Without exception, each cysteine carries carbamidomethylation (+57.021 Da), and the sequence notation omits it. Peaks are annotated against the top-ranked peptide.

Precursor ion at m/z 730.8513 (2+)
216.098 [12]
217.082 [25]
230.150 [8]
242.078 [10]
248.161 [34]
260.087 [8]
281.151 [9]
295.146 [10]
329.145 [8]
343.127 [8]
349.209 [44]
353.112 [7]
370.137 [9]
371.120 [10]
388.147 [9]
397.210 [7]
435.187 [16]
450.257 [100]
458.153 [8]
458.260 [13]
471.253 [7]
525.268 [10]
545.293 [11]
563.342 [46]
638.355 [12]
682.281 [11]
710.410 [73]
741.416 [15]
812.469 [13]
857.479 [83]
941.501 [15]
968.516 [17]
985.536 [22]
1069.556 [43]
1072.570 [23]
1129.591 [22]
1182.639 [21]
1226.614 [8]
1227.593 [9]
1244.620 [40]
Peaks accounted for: y(4) at 450.257, y(7) at 857.479, y(6) at 710.410, y(5) at 563.342, y(3) at 349.209, y(11) at 1244.620, y(2) at 248.161, b(2) at 217.082, y(9) at 1072.570, y(10) at 1129.591, y(8) at 985.536, y(8)-NH3 at 968.516, int. SQ at 216.098, int. FF at 295.146, b(4)-H2O at 371.120, int. N[+0.9840]GS-H2O at 242.078, y(11)-NH3 at 1227.593, int. N[+0.9840]GSQ at 388.147, int. N[+0.9840]GS at 260.087, b(5)-H2O at 458.153, y(2)-H2O at 230.150, y(11)-H2O at 1226.614
Possible peptides: {"DTN[+0.9840]GSQFFITTTK": "near certain"}
PTMs: deamidation on N3 | Intensity explained: 73% | Backbone bonds with an ion: 10 of 12 | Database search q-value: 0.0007 | Source protein: Peptidyl-prolyl cis-trans isomerase (LOC113521595, A0A6J1X7S0) | Location: 132-144 | Organism: Galleria mellonella | Neutral mass: 1459.688 Da

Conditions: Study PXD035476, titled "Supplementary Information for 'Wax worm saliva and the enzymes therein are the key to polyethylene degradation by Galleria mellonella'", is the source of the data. The material is from Galleria mellonella. Conditions of this sample: material: saliva; time: larva; medium: beeswax. Cleaved with trypsin. MS used: Q Exactive HF.